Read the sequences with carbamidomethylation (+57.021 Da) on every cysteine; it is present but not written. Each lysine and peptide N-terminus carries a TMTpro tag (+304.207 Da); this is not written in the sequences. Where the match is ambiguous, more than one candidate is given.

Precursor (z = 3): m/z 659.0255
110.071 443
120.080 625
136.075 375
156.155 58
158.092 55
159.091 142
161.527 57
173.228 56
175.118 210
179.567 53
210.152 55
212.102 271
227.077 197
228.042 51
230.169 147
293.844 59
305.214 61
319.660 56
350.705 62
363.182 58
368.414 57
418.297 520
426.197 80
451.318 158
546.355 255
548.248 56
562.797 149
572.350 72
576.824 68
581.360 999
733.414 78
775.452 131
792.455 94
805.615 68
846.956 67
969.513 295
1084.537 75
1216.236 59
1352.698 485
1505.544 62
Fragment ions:
ion	m/z
y1	175.12
y5	572.35
y8	969.51
y9	1084.54
b1	418.30
b2	581.36
b4	792.46
y1-NH3	158.09
int(PN)	212.10
int(PNVD)	426.20
imm F	120.08
imm Y	136.08
cleaved tag	305.21
ID: LYPNVDFYSGIVQR (0.99)
Modifications: only the fixed ones; Formula: C86[13C]7H140N20[15N]2O25; Theoretical neutral mass: 1974.0536 Da; Mass error: +0.6 ppm; Bond coverage: 7 of 13; Neutral mass: 1974.055 Da; Residues whose order the peaks leave open: P3-N4, F7-S9, G10-Q13

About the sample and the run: The digestion used trypsin. Data acquired on Orbitrap Exploris 480. Processing: isotope clusters collapsed and converted to charge 1; other peaks left as measured.